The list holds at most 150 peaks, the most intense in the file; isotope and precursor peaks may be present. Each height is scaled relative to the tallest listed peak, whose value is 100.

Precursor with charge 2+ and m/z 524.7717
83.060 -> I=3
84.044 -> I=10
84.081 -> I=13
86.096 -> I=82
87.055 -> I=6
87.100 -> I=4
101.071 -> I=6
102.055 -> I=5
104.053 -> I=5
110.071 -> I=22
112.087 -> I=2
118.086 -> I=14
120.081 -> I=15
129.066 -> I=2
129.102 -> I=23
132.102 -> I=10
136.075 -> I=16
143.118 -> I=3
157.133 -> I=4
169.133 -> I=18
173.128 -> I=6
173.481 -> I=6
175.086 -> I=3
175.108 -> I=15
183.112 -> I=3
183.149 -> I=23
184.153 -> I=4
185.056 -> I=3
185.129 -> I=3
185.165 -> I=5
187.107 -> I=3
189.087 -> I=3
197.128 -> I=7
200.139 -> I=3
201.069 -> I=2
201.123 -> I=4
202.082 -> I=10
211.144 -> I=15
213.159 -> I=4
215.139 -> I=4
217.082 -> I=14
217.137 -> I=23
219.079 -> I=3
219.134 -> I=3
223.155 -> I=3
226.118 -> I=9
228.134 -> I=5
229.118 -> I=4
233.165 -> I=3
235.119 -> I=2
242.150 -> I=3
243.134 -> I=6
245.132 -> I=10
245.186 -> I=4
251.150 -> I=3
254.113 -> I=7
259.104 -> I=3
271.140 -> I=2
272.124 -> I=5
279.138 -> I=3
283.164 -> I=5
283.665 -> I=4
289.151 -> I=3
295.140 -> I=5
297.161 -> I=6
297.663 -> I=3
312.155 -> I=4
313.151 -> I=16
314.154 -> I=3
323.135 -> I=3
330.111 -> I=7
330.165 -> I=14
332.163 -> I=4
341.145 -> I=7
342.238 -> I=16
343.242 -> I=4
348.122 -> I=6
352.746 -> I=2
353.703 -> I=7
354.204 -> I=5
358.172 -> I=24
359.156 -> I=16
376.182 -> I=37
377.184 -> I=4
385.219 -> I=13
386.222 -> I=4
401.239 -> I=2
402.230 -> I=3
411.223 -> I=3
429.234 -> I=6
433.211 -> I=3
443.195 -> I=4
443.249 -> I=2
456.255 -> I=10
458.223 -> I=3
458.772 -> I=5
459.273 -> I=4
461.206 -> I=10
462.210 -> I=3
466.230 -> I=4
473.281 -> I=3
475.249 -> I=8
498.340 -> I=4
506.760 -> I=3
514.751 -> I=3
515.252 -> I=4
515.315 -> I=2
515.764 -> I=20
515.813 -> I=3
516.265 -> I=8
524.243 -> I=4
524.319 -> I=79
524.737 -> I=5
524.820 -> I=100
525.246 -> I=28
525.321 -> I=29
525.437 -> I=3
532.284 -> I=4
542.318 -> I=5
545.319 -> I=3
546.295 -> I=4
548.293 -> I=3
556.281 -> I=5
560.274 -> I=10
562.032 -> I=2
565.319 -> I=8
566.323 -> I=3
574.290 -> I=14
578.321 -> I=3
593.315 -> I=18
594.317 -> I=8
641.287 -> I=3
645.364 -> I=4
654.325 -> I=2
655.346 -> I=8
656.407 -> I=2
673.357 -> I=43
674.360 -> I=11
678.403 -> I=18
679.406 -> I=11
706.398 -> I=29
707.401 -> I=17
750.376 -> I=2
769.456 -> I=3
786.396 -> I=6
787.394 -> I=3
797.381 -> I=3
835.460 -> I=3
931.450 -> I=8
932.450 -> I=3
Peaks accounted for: {"84.044": "E-H2O immonium", "86.096": "L/I immonium", "87.055": "N immonium", "87.100": "L/I immonium isotope", "102.055": "E immonium", "104.053": "M immonium", "118.086": "y1", "175.108": "y2", "217.137": "a2", "245.132": "b2", "259.104": "internal SNG", "271.140": "y3-H2O", "272.124": "y3-NH3", "289.151": "y3", "312.155": "internal SEL-H2O", "330.111": "internal MSE-H2O", "330.165": "internal SEL", "332.163": "b3", "348.122": "internal MSE", "358.172": "y4-H2O", "359.156": "y4-NH3", "376.182": "y4", "377.184": "y4 isotope", "429.234": "internal SELV", "433.211": "a4", "443.195": "b4-H2O", "458.223": "y5-NH3", "461.206": "b4", "462.210": "b4 isotope", "475.249": "y5", "515.764": "p-H2O^2+", "516.265": "p-H2O^2+ isotope", "546.295": "a5", "556.281": "b5-H2O", "574.290": "b5", "645.364": "a6", "655.346": "b6-H2O", "673.357": "b6", "674.360": "b6 isotope", "786.396": "y8-H2O", "787.394": "y8-H2O isotope", "931.450": "b9", "932.450": "b9 isotope"}
Plausible peptides:
1) LMSELVSNGV [0.50]
2) IMSELVSNGV [0.50]
Leucine and isoleucine cannot be told apart here.
Measured neutral mass: 1047.529 Da

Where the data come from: Species: Homo sapiens. Sample conditions: run type: fraction series; strain: SK-N-MC expressing HLA-A*02:01; material: cells; health: Ewing sarcoma; treatment: interferon gamma; dose: 100 IU/mL; time: 24 h; extract: HLA class I peptides (bb7.2 immunoprecipitation); fraction: 9. No enzymatic digestion preceded the measurement of these peptides. MS instrument: Orbitrap Fusion | fragmentation: HCD.